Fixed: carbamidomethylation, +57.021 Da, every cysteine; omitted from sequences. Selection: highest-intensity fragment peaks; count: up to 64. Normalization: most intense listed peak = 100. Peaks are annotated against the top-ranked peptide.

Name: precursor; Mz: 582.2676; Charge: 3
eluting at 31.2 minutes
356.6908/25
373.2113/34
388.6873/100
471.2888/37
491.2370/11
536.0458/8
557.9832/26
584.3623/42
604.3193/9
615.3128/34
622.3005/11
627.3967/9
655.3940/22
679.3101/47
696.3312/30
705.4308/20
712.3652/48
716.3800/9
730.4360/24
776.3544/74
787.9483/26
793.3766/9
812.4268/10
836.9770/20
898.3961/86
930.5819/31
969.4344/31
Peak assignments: 679.3101 = y7, 776.3544 = y8 +P, 388.6873 = y8 2+, 696.3312 = b6, 898.3961 = b8 +SD, 969.4344 = b9 +A, 615.3128 = y7-CH4SO, 712.3652 = y8-CH4SO
First choice: KSFAFDSDAPGAGM[Oxidation]AEK (confidence 90%)
Molecular formula: C75H113N19O27S
Share of listed intensity explained: 54%
Backbone bonds with an ion: 4 of 16
Order not shown by the fragments: K1-D6, S7-D8, G11-K17

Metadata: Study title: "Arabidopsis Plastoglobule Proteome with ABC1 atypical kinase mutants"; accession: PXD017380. The biological source of the sample is Arabidopsis thaliana. Sample conditions: strain: Col-0; time: 2.5 weeks growth; medium: soil, 16 hour photoperiod. The sample was digested using trypsin. Mass spectrometer: Q Exactive.